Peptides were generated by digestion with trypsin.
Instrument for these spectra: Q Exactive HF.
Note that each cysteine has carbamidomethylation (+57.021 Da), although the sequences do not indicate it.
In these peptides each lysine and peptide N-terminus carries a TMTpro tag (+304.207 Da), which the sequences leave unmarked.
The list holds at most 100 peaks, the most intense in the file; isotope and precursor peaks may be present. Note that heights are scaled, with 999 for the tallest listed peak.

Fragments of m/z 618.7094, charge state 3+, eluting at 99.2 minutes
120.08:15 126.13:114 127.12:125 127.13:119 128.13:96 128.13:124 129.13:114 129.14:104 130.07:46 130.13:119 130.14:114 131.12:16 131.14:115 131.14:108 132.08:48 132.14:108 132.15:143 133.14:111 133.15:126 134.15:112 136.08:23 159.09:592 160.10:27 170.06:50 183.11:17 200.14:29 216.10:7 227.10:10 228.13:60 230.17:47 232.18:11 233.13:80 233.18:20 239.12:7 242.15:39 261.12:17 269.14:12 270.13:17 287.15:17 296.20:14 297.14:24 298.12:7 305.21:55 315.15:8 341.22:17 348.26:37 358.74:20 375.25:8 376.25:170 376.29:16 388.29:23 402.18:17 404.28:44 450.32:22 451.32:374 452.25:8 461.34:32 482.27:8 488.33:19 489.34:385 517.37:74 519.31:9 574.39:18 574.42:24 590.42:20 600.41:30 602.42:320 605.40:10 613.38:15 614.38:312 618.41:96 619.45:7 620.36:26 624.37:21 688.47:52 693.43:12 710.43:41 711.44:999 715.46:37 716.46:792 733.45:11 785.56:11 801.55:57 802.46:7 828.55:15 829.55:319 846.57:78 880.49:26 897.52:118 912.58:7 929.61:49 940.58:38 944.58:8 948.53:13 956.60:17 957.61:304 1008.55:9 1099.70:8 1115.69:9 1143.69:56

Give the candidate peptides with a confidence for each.
AILNLQWPYK
How sure: secure

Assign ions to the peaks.
711.44 y3; 716.46 b4; 159.09 imm(W); 489.34 b2; 451.32 y1; 602.42 b3; 829.55 b5; 614.38 y2; 957.61 b6; 376.25 b1; 132.15 tag reporter; 133.15 tag reporter; 127.12 tag reporter; 128.13 tag reporter; 130.13 tag reporter; 127.13 tag reporter; 897.52 y4; 131.14 tag reporter; 126.13 tag reporter; 129.13 tag reporter; 130.14 tag reporter; 134.15 tag reporter; 133.14 tag reporter; 132.14 tag reporter; 131.14 tag reporter; 129.14 tag reporter; 128.13 tag reporter; 233.13 PY-CO internal; 228.13 LN internal; 801.55 a5; 1143.69 b7; 305.21 whole tag; 688.47 a4; 929.61 a6; 242.15 LQ internal; 940.58 b6-NH3; 348.26 a1; 461.34 a2; 200.14 LN-CO internal; 160.10 imm(W) 13C; 880.49 y4-NH3; 574.42 a3; 136.08 imm(Y); 341.22 ILN internal; 287.15 QW-CO internal; 261.12 PY internal; 693.43 y3-H2O; 1115.69 a7; 1008.55 y5-NH3; 315.15 QW internal

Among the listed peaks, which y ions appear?
y1, y2, y3 and y4.

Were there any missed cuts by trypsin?
Missed sites: 0.